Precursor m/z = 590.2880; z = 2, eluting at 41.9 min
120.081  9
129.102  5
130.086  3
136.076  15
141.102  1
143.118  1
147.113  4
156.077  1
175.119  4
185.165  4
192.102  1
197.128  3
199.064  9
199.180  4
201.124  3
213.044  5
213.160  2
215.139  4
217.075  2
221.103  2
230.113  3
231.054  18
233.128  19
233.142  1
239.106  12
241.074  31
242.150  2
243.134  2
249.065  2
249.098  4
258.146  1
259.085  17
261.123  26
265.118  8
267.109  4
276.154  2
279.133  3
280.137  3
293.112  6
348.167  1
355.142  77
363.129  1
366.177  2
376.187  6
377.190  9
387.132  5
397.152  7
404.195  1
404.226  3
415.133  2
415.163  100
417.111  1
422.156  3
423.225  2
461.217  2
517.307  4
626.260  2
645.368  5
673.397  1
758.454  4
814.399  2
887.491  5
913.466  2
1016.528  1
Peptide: EHVYDLFEK
Probability correct: 90%
Lower-ranked matches: -
Calculated monoisotopic mass: 1178.5608 Da
Error: +0.6 ppm
Intensity explained: 12%
Cleavages seen: 5 of 8
Observed mass: 1178.561 Da
Stretches of unproven order: E1-H2, Y4-L6
Peaks accounted for: 120.081 (imm(F)), 129.102 (y1-H2O), 130.086 (y1-NH3), 136.076 (imm(Y)), 147.113 (y1), 249.098 (b2-H2O), 258.146 (y2-H2O), 267.109 (b2), 276.154 (y2), 348.167 (b3-H2O), 366.177 (b3), 423.225 (y3), 626.260 (b5-H2O), 814.399 (y6), 913.466 (y7)
Probably mixed in: YEELQITAGR/2 at m/z 590.30, with 175.119 (y1), 293.112 (b2), 404.226 (y4), 422.156 (b3), 517.307 (y5), 645.368 (y6), 758.454 (y7), 887.491 (y8)

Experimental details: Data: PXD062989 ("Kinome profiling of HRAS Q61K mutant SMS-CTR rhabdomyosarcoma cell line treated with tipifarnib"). This one is from Homo sapiens. Recorded for this sample: strain: SMS-CTR; material: rhabdomyosarcoma cell line; genotype: HRAS Q61K mutant; extract: multiplexed kinase inhibitor bead enrichment. The proteins had been digested by trypsin. Measured on Q Exactive HF (HCD).